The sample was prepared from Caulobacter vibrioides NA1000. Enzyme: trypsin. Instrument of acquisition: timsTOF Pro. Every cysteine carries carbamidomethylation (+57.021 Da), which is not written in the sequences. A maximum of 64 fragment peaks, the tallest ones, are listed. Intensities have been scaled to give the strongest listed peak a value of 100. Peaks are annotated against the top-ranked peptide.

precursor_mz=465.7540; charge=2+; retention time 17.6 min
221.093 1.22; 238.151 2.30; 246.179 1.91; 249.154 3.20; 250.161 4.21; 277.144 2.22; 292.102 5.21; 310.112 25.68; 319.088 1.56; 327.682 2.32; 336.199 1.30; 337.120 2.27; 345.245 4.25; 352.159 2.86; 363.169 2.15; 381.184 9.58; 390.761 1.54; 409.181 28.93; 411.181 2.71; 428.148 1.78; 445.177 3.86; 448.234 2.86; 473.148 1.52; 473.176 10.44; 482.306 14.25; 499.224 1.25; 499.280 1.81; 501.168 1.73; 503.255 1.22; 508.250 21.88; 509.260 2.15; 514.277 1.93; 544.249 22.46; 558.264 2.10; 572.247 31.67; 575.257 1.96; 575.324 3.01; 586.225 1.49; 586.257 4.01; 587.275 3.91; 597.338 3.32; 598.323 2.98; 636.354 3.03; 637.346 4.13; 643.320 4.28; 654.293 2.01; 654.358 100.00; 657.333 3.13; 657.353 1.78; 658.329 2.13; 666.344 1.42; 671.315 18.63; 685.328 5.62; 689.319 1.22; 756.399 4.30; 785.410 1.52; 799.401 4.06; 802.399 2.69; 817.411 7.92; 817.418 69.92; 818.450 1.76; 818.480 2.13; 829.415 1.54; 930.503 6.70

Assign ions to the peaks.
654.358 y6
817.418 y7
409.181 int. GDHV
310.112 int. GDH
482.306 y4
473.176 int. YGDH
930.503 precursor
685.328 b6
345.245 y3
799.401 y7-H2O
586.257 b5
597.338 y5
657.333 a6
636.354 y6-H2O
352.159 int. DHV
327.682 y6++
558.264 a5
246.179 y2
221.093 int. YG

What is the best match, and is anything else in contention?
LYGDHVVK
Posterior probability: 99%
Not ruled out: none close

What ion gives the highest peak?
The peak at m/z 654.358 is y6: the last 6 residues (GDHVVK), charge 1+.

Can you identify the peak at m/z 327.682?
At m/z 327.682 the ion is y6++, which denotes the last 6 residues (GDHVVK), charge 2+.

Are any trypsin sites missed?
There are none.